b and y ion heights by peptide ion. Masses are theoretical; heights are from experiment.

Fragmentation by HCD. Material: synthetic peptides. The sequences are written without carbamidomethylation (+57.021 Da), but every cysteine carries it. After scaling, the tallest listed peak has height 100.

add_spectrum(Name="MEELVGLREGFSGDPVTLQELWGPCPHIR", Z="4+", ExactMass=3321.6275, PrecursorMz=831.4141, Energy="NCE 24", peaks=[
    (175.119, 12, "y1"),
    (261.090, 74, "b2"),
    (390.133, 59, "b3"),
    (390.203, 9, "y6++"),
    (418.713, 9, "y7++"),
    (503.217, 32, "b4"),
    (511.753, 12, "y8++"),
    (522.315, 12, "y4"),
    (568.295, 6, "y9++"),
    (601.651, 12, "y15+++"),
    (602.285, 12, "b5"),
    (760.856, 9, "b14++"),
    (779.398, 35, "y6"),
    (803.912, 12, "y13++"),
    (836.420, 68, "y7"),
    (851.089, 9, "y22+++"),
    (858.917, 3, "b16++"),
    (888.783, 9, "y23+++"),
    (901.972, 41, "y15++"),
    (907.790, 94, "y24+++"),
    (909.441, 6, "b17++"),
    (940.813, 68, "y25+++"),
    (959.486, 9, "y16++"),
    (965.983, 6, "b18++"),
    (978.508, 38, "y26+++"),
    (987.996, 9, "y17++"),
    (1021.522, 100, "y27+++"),
    (1022.499, 91, "y8"),
    (1030.012, 3, "b19++"),
    (1031.512, 12, "y18++"),
    (1064.536, 26, "y28+++"),
    (1094.533, 3, "b20++"),
    (1105.047, 6, "y19++"),
    (1114.556, 6, "b10"),
    (1133.557, 3, "y20++"),
    (1135.583, 9, "y9"),
    (1151.075, 6, "b21++"),
    (1261.625, 9, "b11"),
    (1264.625, 6, "y10"),
    (1272.626, 3, "b23++"),
    (1520.705, 6, "b14")
])

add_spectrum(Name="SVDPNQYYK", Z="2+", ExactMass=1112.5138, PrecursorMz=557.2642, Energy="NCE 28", peaks=[
    (147.113, 7, "y1"),
    (187.108, 45, "b2"),
    (302.135, 21, "b3"),
    (310.176, 5, "y2"),
    (406.701, 26, "y6++"),
    (464.214, 14, "y7++"),
    (473.239, 7, "y3"),
    (601.298, 4, "y4"),
    (715.341, 10, "y5"),
    (812.394, 100, "y6"),
    (927.421, 96, "y7")
])

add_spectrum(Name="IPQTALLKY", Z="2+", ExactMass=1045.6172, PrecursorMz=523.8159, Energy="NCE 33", peaks=[
    (182.081, 12, "y1"),
    (211.144, 6, "b2"),
    (310.176, 27, "y2"),
    (339.203, 3, "b3"),
    (423.260, 7, "y3"),
    (440.250, 2, "b4"),
    (467.274, 100, "y8++"),
    (511.287, 31, "b5"),
    (536.344, 3, "y4"),
    (607.381, 8, "y5"),
    (624.372, 33, "b6"),
    (708.429, 15, "y6"),
    (737.456, 4, "b7"),
    (836.488, 11, "y7"),
    (933.540, 16, "y8")
])

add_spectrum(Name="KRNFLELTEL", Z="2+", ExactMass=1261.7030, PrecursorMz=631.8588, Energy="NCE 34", peaks=[
    (132.102, 32, "y1"),
    (261.145, 14, "y2"),
    (285.203, 6, "b2"),
    (330.203, 7, "b5++"),
    (362.192, 15, "y3"),
    (394.724, 36, "b6++"),
    (399.246, 4, "b3"),
    (451.266, 40, "b7++"),
    (475.276, 4, "y4"),
    (501.790, 31, "b8++"),
    (546.315, 11, "b4"),
    (566.311, 46, "b9++"),
    (659.399, 33, "b5"),
    (788.441, 100, "b6"),
    (901.525, 49, "b7"),
    (1002.573, 22, "b8"),
    (1131.616, 17, "b9"),
    (1134.615, 3, "y9")
])

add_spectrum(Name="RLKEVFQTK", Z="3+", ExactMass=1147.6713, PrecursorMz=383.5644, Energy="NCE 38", peaks=[
    (147.113, 43, "y1"),
    (199.647, 3, "b3++"),
    (248.160, 88, "y2"),
    (262.147, 2, "y4++"),
    (264.169, 41, "b4++"),
    (270.192, 81, "b2"),
    (313.703, 8, "b5++"),
    (376.219, 18, "y3"),
    (387.237, 4, "b6++"),
    (398.287, 100, "b3"),
    (523.287, 51, "y4"),
    (527.330, 78, "b4"),
    (622.356, 10, "y5"),
    (626.398, 14, "b5"),
    (751.398, 2, "y6"),
    (773.467, 5, "b6")
])

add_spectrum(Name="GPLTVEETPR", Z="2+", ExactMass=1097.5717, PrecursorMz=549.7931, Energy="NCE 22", peaks=[
    (155.081, 52, "b2"),
    (175.119, 2, "y1"),
    (268.166, 58, "b3"),
    (272.172, 28, "y2"),
    (365.690, 1, "y6++"),
    (369.213, 51, "b4"),
    (373.219, 22, "y3"),
    (416.214, 3, "y7++"),
    (468.282, 33, "b5"),
    (472.756, 9, "y8++"),
    (502.262, 29, "y4"),
    (521.282, 17, "y9++"),
    (597.324, 7, "b6"),
    (631.305, 100, "y5"),
    (726.367, 6, "b7"),
    (730.373, 64, "y6"),
    (827.415, 5, "b8"),
    (831.421, 76, "y7"),
    (944.505, 18, "y8")
])

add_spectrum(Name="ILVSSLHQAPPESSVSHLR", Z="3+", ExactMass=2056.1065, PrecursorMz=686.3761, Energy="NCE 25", peaks=[
    (175.119, 2, "y1"),
    (227.175, 38, "b2"),
    (326.244, 2, "b3"),
    (349.701, 2, "y6++"),
    (393.217, 2, "y7++"),
    (475.277, 12, "b9++"),
    (506.265, 4, "y9++"),
    (512.294, 12, "y4"),
    (523.803, 4, "b10++"),
    (554.791, 98, "y10++"),
    (590.309, 8, "y11++"),
    (636.851, 2, "b12++"),
    (654.339, 10, "y12++"),
    (698.394, 8, "y6"),
    (722.868, 12, "y13++"),
    (779.410, 4, "y14++"),
    (785.426, 16, "y7"),
    (822.926, 10, "y15++"),
    (866.442, 54, "y16++"),
    (878.509, 4, "b8"),
    (914.469, 4, "y8"),
    (915.977, 100, "y17++"),
    (949.547, 56, "b9"),
    (972.518, 18, "y18++"),
    (1011.522, 28, "y9"),
    (1108.575, 20, "y10"),
    (1179.612, 4, "y11")
])

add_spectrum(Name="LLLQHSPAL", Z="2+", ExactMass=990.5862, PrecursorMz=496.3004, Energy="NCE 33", peaks=[
    (132.102, 46, "y1"),
    (203.139, 9, "y2"),
    (227.175, 100, "b2"),
    (300.192, 41, "y3"),
    (303.192, 2, "b5++"),
    (340.259, 5, "b3"),
    (346.708, 7, "b6++"),
    (383.216, 7, "y7++"),
    (387.224, 24, "y4"),
    (395.235, 3, "b7++"),
    (430.753, 3, "b8++"),
    (439.758, 3, "y8++"),
    (468.318, 3, "b4"),
    (524.283, 42, "y5"),
    (605.377, 10, "b5"),
    (652.341, 11, "y6"),
    (692.409, 30, "b6"),
    (765.425, 50, "y7"),
    (789.462, 3, "b7"),
    (860.499, 26, "b8"),
    (878.509, 16, "y8")
])